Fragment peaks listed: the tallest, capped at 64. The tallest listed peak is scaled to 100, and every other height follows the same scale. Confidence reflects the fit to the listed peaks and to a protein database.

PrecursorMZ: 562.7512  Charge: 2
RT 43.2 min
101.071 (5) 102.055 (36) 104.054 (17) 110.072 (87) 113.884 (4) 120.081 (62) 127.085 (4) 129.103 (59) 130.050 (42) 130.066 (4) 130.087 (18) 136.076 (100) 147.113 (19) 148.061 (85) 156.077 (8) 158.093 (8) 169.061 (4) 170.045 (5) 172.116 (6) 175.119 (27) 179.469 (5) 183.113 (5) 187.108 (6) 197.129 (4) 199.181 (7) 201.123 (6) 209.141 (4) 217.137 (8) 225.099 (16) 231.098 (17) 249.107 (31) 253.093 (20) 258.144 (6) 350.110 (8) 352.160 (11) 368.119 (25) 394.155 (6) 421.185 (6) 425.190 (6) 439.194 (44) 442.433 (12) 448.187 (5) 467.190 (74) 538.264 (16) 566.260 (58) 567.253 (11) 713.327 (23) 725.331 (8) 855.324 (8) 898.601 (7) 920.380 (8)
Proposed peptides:
* VDDHVFYTE | confident, 98%
PTMs: none; Elemental formula: C51H69N11O18; Calculated mass: 1123.4822 Da; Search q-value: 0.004; Observed mass: 1123.488 Da; Order taken from the database: V1-H4
Fragment annotation:
101.071 (5)[unassigned] 102.055 (36)[immonium E] 104.054 (17)[unassigned] 110.072 (87)[immonium H] 113.884 (4)[unassigned] 120.081 (62)[immonium F] 127.085 (4)[unassigned] 129.103 (59)[unassigned] 130.050 (42)[y(1)-H2O] 130.066 (4)[unassigned] 130.087 (18)[unassigned] 136.076 (100)[immonium Y] 147.113 (19)[unassigned] 148.061 (85)[y(1)] 156.077 (8)[unassigned] 158.093 (8)[unassigned] 169.061 (4)[unassigned] 170.045 (5)[unassigned] 172.116 (6)[unassigned] 175.119 (27)[unassigned] 179.469 (5)[unassigned] 183.113 (5)[unassigned] 187.108 (6)[a(2)] 197.129 (4)[unassigned] 199.181 (7)[unassigned] 201.123 (6)[unassigned] 209.141 (4)[unassigned] 217.137 (8)[unassigned] 225.099 (16)[internal DH-CO] 231.098 (17)[y(2)-H2O] 249.107 (31)[y(2)] 253.093 (20)[internal DH] 258.144 (6)[unassigned] 350.110 (8)[unassigned] 352.160 (11)[internal DHV] 368.119 (25)[internal DDH] 394.155 (6)[unassigned] 421.185 (6)[unassigned] 425.190 (6)[unassigned] 439.194 (44)[a(4)] 442.433 (12)[unassigned] 448.187 (5)[unassigned] 467.190 (74)[b(4)] 538.264 (16)[a(5)] 566.260 (58)[b(5)] 567.253 (11)[unassigned] 713.327 (23)[b(6)] 725.331 (8)[unassigned] 855.324 (8)[unassigned] 898.601 (7)[unassigned] 920.380 (8)[unassigned]

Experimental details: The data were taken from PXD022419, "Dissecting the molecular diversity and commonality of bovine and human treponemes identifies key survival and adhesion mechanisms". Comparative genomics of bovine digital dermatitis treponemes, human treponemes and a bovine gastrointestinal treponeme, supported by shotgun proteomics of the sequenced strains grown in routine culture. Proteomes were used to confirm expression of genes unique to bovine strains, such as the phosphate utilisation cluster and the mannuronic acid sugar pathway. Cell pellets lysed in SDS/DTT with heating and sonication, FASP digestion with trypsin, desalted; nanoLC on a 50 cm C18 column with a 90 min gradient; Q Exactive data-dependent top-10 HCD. Sample details: material: cell pellet. Protease for the digest: trypsin. Spectra were acquired on Q Exactive.